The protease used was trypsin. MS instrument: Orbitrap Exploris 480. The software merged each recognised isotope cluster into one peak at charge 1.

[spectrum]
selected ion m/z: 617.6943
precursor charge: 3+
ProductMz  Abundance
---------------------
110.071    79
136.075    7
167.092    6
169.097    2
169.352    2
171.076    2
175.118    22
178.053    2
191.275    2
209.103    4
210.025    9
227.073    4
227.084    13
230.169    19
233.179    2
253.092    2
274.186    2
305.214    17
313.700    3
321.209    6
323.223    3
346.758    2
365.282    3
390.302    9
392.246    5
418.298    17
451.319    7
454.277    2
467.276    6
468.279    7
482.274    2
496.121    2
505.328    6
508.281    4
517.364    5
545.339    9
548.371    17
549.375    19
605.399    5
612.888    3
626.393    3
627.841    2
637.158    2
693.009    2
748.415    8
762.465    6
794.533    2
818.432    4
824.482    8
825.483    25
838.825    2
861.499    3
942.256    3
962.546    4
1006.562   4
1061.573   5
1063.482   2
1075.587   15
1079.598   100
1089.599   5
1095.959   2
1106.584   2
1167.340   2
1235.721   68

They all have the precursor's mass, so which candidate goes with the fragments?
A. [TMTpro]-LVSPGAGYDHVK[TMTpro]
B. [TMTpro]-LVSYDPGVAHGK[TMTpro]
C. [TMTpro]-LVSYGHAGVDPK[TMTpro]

Best fit: C

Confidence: high, 95%
Explained peaks:
- 110.071: immonium H
- 136.075: immonium Y
- 305.214: tag ion
- 390.302: a(1)
- 418.298: b(1)
- 451.319: y(1)
- 517.364: b(2)
- 548.371: y(2)
- 762.465: y(4)
- 824.482: b(5)
- 1089.599: b(8)